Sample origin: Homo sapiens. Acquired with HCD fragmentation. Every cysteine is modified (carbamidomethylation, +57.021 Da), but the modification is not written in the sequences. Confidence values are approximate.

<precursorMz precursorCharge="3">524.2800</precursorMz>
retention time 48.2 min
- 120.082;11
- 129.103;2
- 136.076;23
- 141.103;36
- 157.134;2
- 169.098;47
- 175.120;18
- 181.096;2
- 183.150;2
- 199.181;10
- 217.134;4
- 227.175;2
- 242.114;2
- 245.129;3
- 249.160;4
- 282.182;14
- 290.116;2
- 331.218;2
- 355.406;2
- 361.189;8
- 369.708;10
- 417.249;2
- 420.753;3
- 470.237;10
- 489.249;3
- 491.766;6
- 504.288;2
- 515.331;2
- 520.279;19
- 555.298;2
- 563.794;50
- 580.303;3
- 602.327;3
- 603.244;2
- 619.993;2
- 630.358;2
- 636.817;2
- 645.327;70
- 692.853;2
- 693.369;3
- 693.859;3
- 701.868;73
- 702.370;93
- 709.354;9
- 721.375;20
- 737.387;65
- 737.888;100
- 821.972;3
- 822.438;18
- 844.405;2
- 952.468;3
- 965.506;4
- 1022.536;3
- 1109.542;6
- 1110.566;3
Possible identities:
1) PALYSGPFPFYRR | 0.99
PTMs: none; Precursor mass error: +5.7 ppm; Intensity explained: 85%; Bond coverage: 9 of 12; Protein: Decapping and exoribonuclease protein (DXO, O77932); Location: 33-45; Organism: Homo sapiens; Neutral mass: 1569.818 Da; Residues the ladder does not order: P7-F8, P9-Y11
Marked peaks: 120.082: immonium F | 136.076: immonium Y | 141.103: a2 | 169.098: b2 | 175.120: y1 | 217.134: int PF-28 | 242.114: int SGP | 245.129: int PF | 282.182: b3 | 331.218: y2 | 369.708: y5^2 | 489.249: int PFPF | 491.766: y7^2 | 520.279: y8^2 | 563.794: y9^2 | 636.817: y10-17^2 | 645.327: y10^2 | 701.868: y11^2 | 702.370: y11^2+i | 721.375: y5-17 | 737.387: y12^2 | 737.888: y12^2+i | 965.506: y7-17